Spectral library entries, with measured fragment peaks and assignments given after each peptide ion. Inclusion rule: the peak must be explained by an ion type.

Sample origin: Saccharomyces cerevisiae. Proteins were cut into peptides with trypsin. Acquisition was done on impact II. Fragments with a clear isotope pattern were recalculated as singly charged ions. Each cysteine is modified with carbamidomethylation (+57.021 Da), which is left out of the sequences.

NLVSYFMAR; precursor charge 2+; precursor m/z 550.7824
m/z 223.107: 5 internal-SY-CO
m/z 228.136: 29 b2
m/z 229.128: 8 y2-NH3
m/z 251.104: 5 internal-SY
m/z 310.177: 4 b3-NH3
m/z 327.204: 24 b3
m/z 360.170: 11 y3-NH3
m/z 377.197: 11 y3
m/z 398.172: 15 internal-SYF
m/z 442.179: 2 internal-YFM
m/z 497.244: 2 internal-VSYF
m/z 524.265: 21 y4
m/z 529.209: 3 internal-SYFM
m/z 687.331: 25 y5
m/z 856.401: 2 y7-NH3
m/z 873.429: 100 y7
m/z 986.506: 3 y8
Confidence: 99%

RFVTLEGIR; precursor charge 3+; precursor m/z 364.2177
m/z 271.173: 29 y2-NH3
m/z 276.184: 39 a2
m/z 287.150: 50 b2-NH3
m/z 304.175: 30 b2
m/z 345.223: 83 y3
m/z 375.249: 64 a3
m/z 386.221: 41 b3-NH3
m/z 456.260: 30 y4-H2O
m/z 474.264: 100 y4
m/z 486.284: 40 b4-H2O
m/z 487.274: 27 b4-NH3
m/z 504.287: 93 b4
m/z 570.326: 14 y5-NH3
m/z 785.440: 13 b7-H2O
Confidence: 90%